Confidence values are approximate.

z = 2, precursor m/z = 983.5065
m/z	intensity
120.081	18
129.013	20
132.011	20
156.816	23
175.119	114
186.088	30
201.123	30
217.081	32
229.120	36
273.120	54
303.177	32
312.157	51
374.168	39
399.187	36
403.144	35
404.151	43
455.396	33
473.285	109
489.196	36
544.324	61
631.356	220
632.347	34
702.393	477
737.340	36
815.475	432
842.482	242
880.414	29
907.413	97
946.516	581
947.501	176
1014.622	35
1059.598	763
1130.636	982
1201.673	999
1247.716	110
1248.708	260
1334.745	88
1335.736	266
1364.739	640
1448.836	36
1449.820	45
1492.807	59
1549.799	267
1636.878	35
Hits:
  LDTSGQYAALMLASAGLQR (prob. 99%)
Bond coverage: 16 of 18
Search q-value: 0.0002
From protein: hydroxymethylbilane synthase (LOC113505143, A0A7E5WRT1)
Stretches of unproven order: L1-D2, G16-L17
Explained peaks: y12 = 1201.673; y11 = 1130.636; y10 = 1059.598; y13 = 1364.739; y9 = 946.516; y7 = 702.393; y8 = 815.475; y15 = 1549.799; y6 = 631.356; y1 = 175.119; y4 = 473.285; b9 = 907.413; y5 = 544.324; y14 = 1492.807; int(SGQ) = 273.120; b3-H2O = 312.157; int(TSGQ) = 374.168; b2 = 229.120; b4-H2O = 399.187; y16 = 1636.878; int(DT) = 217.081; y2 = 303.177; int(GQ) = 186.088; a2 = 201.123

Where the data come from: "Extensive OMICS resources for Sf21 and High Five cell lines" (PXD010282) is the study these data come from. Organisms in this study: Spodoptera frugiperda and Trichoplusia ni. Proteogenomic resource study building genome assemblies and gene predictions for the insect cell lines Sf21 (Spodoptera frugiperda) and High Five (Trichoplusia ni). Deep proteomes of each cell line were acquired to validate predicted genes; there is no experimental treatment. Sample details: strain: High Five; material: cells; extract: tryptic peptides, high pH reversed-phase prefractionated; method: MaxQuant Andromeda peak list, HCD FTMS. Protease for the digest: trypsin. Fragment peaks have been charge-reduced to 1+ wherever their charge could be determined.